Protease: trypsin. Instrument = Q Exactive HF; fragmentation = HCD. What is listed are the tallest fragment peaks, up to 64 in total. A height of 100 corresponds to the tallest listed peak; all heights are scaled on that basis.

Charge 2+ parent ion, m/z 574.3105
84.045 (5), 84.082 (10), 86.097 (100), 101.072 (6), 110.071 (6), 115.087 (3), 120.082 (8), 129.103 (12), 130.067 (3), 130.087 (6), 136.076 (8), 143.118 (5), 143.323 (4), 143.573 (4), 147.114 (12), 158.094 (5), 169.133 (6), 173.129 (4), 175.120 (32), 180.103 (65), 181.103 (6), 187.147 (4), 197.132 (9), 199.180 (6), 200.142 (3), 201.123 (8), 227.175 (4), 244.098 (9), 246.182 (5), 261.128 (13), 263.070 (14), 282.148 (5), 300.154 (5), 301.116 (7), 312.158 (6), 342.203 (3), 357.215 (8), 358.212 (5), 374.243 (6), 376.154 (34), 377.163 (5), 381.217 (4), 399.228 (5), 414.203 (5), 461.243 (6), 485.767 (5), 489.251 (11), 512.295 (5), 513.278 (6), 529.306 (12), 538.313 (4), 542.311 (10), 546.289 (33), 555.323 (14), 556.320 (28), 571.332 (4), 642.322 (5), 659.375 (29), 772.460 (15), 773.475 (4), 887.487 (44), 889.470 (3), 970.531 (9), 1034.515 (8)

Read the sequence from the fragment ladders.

The precursor's neutral mass is 1146.606 Da, given m/z 574.3105 and charge 2+.

For the y series, read from the C-terminus and start from water plus a proton (19.018):
y1 147.114: +128.096 = K
y2 246.182: +99.068 = V
y3 374.243: +128.061 = Q
y5 546.289: +172.046 = a gap that could be D + G
y6 659.375: +113.086 = L/I
y7 772.460: +113.085 = L/I
y8 887.487: +115.027 = D
y9 1034.515: +147.028 = M(+15.99)
End of the y ladder to MH+: 113.10 = L/I

b series read N-terminus first; origin at a proton (1.007):
b2 261.128: +260.121 = a gap that could be L/I + M(+15.99), or P + Y
b3 376.154: +115.026 = D

Reading, N- to C-terminus: LM[Oxidation]DLL<gap 172.046>QVK (unresolved stretches are given as masses). Any L could be I.

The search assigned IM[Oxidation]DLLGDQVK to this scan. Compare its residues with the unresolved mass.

172.046 = GD (calculated 172.048)
Whole peptide: calculated 1146.595 Da, measured 1146.606.

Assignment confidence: confident
Identified fragments: [(84.045, "imm Q-NH3"), (84.082, "imm K-NH3"), (86.097, "imm L/I"), (101.072, "imm Q"), (129.103, "y1-H2O"), (130.087, "y1-NH3"), (147.114, "y1"), (199.180, "int(LL-CO)"), (227.175, "int(LL)"), (246.182, "y2"), (261.128, "b2"), (263.070, "int(M[Oxidation]D)"), (301.116, "int(GDQ)"), (312.158, "b3-CH4SO"), (342.203, "int(DLL)"), (357.215, "y3-NH3"), (374.243, "y3"), (376.154, "b3"), (399.228, "int(DLLG)"), (414.203, "int(LGDQ)"), (542.311, "parent-CH4SO²⁺"), (546.289, "y5"), (659.375, "y6"), (772.460, "y7"), (887.487, "y8"), (970.531, "y9-CH4SO"), (1034.515, "y9")]